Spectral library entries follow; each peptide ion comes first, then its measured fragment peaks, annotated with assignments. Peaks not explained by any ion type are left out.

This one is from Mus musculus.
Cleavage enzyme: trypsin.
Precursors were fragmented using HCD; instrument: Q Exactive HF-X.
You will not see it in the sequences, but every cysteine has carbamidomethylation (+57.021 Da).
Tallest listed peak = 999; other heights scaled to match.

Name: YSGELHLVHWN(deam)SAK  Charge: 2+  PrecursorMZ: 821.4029
(110.072 163) (imm H)
(129.103 734) (y1-H2O)
(130.087 140) (y1-NH3)
(136.076 879) (imm Y)
(147.113 451) (y1)
(200.140 243) (y2-H2O)
(218.151 401) (y2)
(223.108 141) (a2)
(251.102 154) (b2)
(274.103 145) (internal SGE)
(305.182 999) (y3)
(420.209 791) (y4)
(437.163 269) (b4)
(546.779 205) (y9++)
(603.323 166) (y10++)
(606.288 668) (y5)
(659.316 231) (a6)
(669.310 162) (b11++)
(687.311 481) (b6)
(696.359 295) (y12++)
(712.834 176) (b12++)
(739.867 387) (y13++)
(743.347 674) (y6)
(748.352 136) (b13++)
(800.395 599) (b7)
(812.401 704) (prec-H2O++)
(842.419 488) (y7)
(899.466 601) (b8)
(955.501 487) (y8)
(1036.520 387) (b9)
(1092.556 558) (y9)
(1205.635 147) (y10)
(1222.596 207) (b10)
(1337.628 351) (b11)
Estimated confidence: firm